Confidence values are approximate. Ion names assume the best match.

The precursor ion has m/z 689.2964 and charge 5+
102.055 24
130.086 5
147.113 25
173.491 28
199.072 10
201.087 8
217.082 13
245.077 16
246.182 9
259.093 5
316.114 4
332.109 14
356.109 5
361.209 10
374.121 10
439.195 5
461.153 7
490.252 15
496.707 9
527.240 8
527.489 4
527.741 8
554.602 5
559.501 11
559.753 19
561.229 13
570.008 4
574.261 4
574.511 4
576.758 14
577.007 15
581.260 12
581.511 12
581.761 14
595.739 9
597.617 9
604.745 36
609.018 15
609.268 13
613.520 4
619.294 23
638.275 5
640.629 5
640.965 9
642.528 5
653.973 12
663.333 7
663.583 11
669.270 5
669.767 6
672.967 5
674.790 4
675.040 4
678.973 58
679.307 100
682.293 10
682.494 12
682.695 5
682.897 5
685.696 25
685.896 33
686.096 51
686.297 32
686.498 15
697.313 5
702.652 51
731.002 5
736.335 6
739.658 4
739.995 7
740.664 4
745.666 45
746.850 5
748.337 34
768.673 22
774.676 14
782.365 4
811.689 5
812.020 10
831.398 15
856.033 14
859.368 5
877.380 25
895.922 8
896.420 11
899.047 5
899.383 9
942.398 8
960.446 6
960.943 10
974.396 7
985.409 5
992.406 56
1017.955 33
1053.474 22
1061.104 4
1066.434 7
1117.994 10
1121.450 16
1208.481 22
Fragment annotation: y1 +K at 147.113, y2 +V at 246.182, y3 +D at 361.209, y4 +E at 490.252, y5 +E at 619.294, y6 +E at 748.337, y7 +E at 877.380, y7^2 at 439.195, y8 +D at 992.406, y8^2 at 496.707, y9 +E at 1121.450, y9^2 at 561.229, y10 +S at 1208.481, y10^2 at 604.745, y11^2 +E at 669.270, b16^2 at 831.398, b16^3 at 554.602, b17^2 +E at 895.922, b17^3 at 597.617, b18^2 +E at 960.446, b18^3 at 640.629, b19^2 +D at 1017.955, b19^3 at 678.973, b20^2 +A at 1053.474, b20^3 at 702.652, b21^2 +E at 1117.994, b21^3 at 745.666, b22^3 +S at 774.676, b24^3 +ED at 856.033, b25^3 +E at 899.047, b29^3 at 1066.434, y1-NH3 at 130.086, y7-H2O at 859.368, y8-H2O at 974.396, y10-H2O^2 at 595.739, prec-H2O^5 at 685.696, prec-NH3^5 at 685.896, int. ES-H2O at 199.072, int. AE at 201.087, int. ES at 217.082, int. ED at 245.077, int. EE at 259.093, int. EDA at 316.114, int. SED at 332.109, int. EED-H2O at 356.109, int. EED at 374.121, int. ESED at 461.153, imm E at 102.055, b18^3+i at 640.965, y11^2+i at 669.767, b19^3+i at 679.307, prec-NH3^5+i at 686.096, prec-NH3^5+2i at 686.297, prec-NH3^5+3i at 686.498, b17^2+i at 896.420, b25^3+i at 899.383, b18^2+i at 960.943
Suggested sequence: C[Cysteinyl]GSGPVHISGQHLVAVEEDAESEDEEEEDVK
Estimated probability: 40%
Neutral mass: 3441.446 Da

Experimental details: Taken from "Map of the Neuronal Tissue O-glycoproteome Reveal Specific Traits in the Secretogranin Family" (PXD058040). Species: Homo sapiens. Serum-free conditioned medium was reduced, alkylated and trypsin-digested. GAG-glycopeptides were enriched by SAX, desalted, and depolymerised with chondroitinase ABC and/or heparinase II/III. Samples were run by nanoLC C18 on an Orbitrap Fusion in positive mode with stepped-energy HCD (20–40%). Conditions of this sample: strain: SH-SY5Y; material: conditioned culture medium (secretome); genotype: wild type; medium: serum-free RPMI. The proteins had been digested by trypsin. Fragmentation was carried out by HCD, with Orbitrap Fusion as the instrument.